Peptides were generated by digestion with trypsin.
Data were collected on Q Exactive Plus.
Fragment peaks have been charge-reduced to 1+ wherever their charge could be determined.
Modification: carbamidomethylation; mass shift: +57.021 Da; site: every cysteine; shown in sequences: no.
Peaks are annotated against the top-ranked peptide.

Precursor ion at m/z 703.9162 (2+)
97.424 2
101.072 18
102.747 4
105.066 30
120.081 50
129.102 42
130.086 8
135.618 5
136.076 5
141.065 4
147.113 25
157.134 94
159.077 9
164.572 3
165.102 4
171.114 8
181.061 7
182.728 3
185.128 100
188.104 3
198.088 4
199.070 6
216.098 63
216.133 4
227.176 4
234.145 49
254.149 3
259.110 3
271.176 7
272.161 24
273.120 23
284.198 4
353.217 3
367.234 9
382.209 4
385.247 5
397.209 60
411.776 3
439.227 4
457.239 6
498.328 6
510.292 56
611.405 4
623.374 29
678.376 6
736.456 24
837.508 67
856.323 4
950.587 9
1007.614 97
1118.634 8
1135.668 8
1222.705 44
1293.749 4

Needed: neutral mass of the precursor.
Neutral mass = 2 × (m/z − 1.00728) = 1405.818 Da.

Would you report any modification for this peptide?
Modifications to report: none.

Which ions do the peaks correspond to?
147.113 is y1 +K, 234.145 is y2 +S, 397.209 is y3 +Y, 510.292 is y4 +L, 623.374 is y5 +I, 736.456 is y6 +L, 837.508 is y7 +T, 950.587 is y8 +L, 1007.614 is y9 +G, 1135.668 is y10 +Q, 1222.705 is y11 +S, 1293.749 is y12 +A, 185.128 is b2 +LA, 272.161 is b3 +S, 457.239 is b5 +QG, 129.102 is y1-H2O, 130.086 is y1-NH3, 216.133 is y2-H2O, 1118.634 is y10-NH3, 254.149 is b3-H2O, 382.209 is b4-H2O, 439.227 is b5-H2O, 157.134 is a2, 141.065 is int. AS-H2O, 159.077 is int. AS, 171.114 is int. GL, 188.104 is int. SQ-CO, 198.088 is int. SQ-H2O, 216.098 is int. SQ, 227.176 is int. LI, 273.120 is int. SQG, 385.247 is int. GLTL, 101.072 is Q immonium, 136.076 is Y immonium

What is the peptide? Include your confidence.
LASQGLTLILYSK (prob. 0.99)

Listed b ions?
b2, b3 and b5.